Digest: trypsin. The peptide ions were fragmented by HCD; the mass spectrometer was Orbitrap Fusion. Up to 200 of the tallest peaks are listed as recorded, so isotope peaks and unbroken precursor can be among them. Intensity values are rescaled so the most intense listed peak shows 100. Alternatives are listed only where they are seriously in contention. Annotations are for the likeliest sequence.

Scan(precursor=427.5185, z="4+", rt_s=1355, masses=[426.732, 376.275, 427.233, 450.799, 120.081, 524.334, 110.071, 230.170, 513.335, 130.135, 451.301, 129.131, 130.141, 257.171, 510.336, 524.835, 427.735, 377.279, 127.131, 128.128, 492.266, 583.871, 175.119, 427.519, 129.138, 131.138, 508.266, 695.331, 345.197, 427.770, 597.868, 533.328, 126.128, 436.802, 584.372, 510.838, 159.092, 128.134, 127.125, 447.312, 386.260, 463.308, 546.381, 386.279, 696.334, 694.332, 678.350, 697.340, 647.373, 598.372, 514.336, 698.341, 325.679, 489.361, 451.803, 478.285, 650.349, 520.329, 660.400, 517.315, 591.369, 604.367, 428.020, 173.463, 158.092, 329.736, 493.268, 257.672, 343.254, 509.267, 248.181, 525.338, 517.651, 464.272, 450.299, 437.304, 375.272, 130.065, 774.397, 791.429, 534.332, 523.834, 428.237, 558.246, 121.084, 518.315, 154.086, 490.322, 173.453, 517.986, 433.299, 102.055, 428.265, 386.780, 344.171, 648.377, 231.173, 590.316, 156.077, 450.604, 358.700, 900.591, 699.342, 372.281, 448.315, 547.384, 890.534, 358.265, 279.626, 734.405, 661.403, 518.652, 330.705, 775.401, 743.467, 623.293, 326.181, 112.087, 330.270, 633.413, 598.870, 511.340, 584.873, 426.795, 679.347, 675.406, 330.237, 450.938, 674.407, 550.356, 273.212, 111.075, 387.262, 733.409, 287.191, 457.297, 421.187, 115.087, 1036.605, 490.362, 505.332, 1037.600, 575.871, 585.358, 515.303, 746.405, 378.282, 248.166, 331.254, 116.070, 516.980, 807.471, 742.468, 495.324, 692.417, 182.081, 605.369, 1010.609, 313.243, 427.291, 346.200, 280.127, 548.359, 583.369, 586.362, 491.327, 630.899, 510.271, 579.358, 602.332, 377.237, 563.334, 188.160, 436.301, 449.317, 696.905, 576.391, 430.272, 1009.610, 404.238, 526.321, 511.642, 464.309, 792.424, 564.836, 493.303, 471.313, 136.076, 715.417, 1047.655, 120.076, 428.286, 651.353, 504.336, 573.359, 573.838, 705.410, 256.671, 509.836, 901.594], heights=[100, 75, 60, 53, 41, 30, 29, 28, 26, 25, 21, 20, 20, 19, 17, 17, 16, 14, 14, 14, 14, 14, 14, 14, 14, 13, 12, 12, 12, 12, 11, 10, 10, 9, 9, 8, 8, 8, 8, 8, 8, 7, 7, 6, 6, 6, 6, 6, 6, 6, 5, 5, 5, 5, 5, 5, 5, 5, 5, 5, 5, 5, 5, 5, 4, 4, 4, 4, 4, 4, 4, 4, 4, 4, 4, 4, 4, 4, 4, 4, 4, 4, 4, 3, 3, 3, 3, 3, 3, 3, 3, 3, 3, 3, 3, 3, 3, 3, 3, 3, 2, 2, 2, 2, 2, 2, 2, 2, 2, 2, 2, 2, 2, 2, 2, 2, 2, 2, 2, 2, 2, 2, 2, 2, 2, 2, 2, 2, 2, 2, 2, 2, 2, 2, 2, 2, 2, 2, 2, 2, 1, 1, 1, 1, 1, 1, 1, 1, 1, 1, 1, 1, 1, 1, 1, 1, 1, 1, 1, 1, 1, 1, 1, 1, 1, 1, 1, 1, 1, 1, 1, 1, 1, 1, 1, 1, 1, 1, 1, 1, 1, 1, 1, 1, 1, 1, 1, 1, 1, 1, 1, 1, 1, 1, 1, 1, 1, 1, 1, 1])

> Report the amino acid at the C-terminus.
Lysine (K)

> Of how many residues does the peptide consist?
A total of 8 residues.

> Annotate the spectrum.
y1 (376.275) | b4++ (450.799) | Imm-F (120.081) | b5++ (524.334) | Imm-H (110.071) | tag ion (230.170) | y2 (513.335) | reporter ion (130.135) | b4++ 13C (451.301) | reporter ion (129.131) | reporter ion (130.141) | y2++ (257.171) | b5++ 13C (524.835) | y1 13C (377.279) | reporter ion (127.131) | reporter ion (128.128) | precursor++++ (427.519) | reporter ion (129.138) | reporter ion (131.138) | precursor++++ 13C (427.770) | b6++ (597.868) | reporter ion (126.128) | reporter ion (128.134) | reporter ion (127.125) | b3++ (386.279) | b6++ 13C (598.372) | y2 13C (514.336) | b4++ 13C2 (451.803) | y3 (660.400) | precursor++++ 13C2 (428.020) | b2++ (329.736) | y2++ 13C (257.672) | b5++ 13C2 (525.338) | Imm-F 13C (121.084) | Imm-E (102.055) | b3++ 13C (386.780) | tag ion 13C (231.173) | b4 (900.591) | y1-H2O (358.265) | y3 13C (661.403) | y3++ (330.705) | b6++ 13C2 (598.870) | b2++ 13C (330.237) | a1 (273.212) | Imm-H 13C (111.075) | y1 13C2 (378.282) | y4 (807.471) | y2-H2O (495.324) | y4++ (404.238) | b5 (1047.655) | b4 13C (901.594)

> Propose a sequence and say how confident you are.
[TMT6plex]-AK[TMT6plex]LEFFHK[TMT6plex]
Estimated confidence: high, 99%

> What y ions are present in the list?
y1, y2, y3 and y4.

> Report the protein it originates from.
Inhibitor of nuclear factor kappa-B kinase subunit alpha (CHUK, O15111), residues 478 to 485.

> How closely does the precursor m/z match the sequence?
Using the theoretical m/z of 427.5195, one obtains an error of -2.3 ppm.

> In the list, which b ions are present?
b2, b3, b4, b5 and b6.